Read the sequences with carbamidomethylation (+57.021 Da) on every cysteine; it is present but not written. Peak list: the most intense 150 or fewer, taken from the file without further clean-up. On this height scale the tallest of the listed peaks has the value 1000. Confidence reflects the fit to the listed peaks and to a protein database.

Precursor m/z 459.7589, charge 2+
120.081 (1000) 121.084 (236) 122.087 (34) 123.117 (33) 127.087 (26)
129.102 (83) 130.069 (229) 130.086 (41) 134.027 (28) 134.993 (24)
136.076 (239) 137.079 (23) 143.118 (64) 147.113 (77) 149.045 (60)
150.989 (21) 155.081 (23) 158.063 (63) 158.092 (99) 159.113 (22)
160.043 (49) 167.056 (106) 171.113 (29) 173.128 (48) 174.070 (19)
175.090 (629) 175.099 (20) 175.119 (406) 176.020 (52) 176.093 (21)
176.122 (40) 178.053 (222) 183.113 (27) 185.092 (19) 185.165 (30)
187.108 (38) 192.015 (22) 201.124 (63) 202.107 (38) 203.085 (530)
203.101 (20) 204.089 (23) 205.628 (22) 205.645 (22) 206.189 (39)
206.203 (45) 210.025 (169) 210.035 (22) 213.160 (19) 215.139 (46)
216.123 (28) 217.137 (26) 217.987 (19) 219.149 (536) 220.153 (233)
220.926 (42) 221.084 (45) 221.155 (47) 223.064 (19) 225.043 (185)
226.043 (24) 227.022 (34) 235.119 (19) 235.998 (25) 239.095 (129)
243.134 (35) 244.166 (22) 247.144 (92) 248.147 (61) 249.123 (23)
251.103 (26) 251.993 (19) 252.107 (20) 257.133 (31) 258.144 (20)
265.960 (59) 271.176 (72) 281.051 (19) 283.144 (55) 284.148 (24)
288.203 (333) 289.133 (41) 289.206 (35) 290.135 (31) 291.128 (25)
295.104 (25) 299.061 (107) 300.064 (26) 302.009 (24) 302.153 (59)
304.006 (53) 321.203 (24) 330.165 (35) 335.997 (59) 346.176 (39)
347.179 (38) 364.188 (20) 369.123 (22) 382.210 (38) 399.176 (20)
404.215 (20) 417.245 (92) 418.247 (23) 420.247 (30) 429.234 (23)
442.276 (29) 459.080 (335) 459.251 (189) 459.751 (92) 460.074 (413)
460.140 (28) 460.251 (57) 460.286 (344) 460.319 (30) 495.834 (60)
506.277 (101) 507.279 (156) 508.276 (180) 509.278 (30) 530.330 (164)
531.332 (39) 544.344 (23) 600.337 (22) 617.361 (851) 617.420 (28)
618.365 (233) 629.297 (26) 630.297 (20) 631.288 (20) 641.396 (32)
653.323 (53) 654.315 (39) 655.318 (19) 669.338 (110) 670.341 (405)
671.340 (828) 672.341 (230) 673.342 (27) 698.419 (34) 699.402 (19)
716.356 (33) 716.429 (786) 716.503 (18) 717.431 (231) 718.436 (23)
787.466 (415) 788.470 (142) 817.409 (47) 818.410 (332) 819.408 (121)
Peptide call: MAVSLELR
Probability: 99%
Other possibilities: none in contention
Chemical formula: C39H71N11O12S | Theoretical neutral mass: 917.5004 Da | Error: +3.1 ppm | Matched intensity: 34% | Bond coverage: 7 of 7 | Taxon: Homo sapiens
Labelled peaks: 617.36 [y5]; 716.43 [y6]; 175.09 [a2]; 203.09 [b2]; 787.47 [y7]; 175.12 [y1]; 288.20 [y2]; 618.37 [y5+i]; 717.43 [y6+i]; 530.33 [y4]; 788.47 [y7+i]; 158.09 [y1-17]; 417.25 [y3]; 271.18 [y2-17]; 302.15 [b3]; 176.12 [y1+i]; 531.33 [y4+i]; 289.21 [y2+i]; 330.17 [internal-SLE]; 698.42 [y6-18]; 429.23 [internal-VSLE]; 204.09 [b2+i]; 418.25 [y3+i]; 718.44 [y6+2i]; 600.34 [y5-17]; 258.14 [internal-AVS]; 699.40 [y6-17]

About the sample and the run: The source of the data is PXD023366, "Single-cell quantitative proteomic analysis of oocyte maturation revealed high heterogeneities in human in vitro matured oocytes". The sample under study is from Homo sapiens. The sample: material: oocyte (single cell); time: metaphase II; treatment: in vivo maturation. Protein digestion was performed with trypsin. Instrument: Q Exactive HF; fragmentation: HCD.